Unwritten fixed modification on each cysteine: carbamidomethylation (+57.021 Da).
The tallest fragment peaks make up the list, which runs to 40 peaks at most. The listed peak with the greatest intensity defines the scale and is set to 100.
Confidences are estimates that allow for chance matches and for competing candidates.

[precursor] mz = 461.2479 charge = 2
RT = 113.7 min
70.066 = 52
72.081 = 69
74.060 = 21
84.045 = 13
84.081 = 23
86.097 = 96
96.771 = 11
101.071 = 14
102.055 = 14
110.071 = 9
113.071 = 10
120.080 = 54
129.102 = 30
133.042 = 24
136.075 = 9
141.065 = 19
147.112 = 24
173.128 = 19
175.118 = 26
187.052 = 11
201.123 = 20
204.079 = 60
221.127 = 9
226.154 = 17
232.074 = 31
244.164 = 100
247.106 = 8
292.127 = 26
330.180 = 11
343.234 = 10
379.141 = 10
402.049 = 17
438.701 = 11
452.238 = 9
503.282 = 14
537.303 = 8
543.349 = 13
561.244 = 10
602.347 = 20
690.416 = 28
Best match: CAFTVVPK - secure
Theoretical neutral mass: 920.4790 Da | Explained intensity: 64% | Cleavages seen: 5 of 7 | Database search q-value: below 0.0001 | Observed mass: 920.481 Da
Fragment assignments:
y2	244.16
V immonium	72.08
a2	204.08
F immonium	120.08
P immonium	70.07
b2	232.07
y1-18	129.10
y6	690.42
y1	147.11
a1	133.04
K-17 immonium	84.08
T immonium	74.06
int TV	201.12
int TV-28	173.13
y2-18	226.15
y5	543.35
y3	343.23
b5-18	561.24
b3	379.14
p-18^2	452.24

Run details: Experimental condition: organism: Synechococcus; treatment: cyanophage infection. The enzyme used for digestion was trypsin. The mass spectrometer used was Q Exactive, with HCD as the fragmentation method.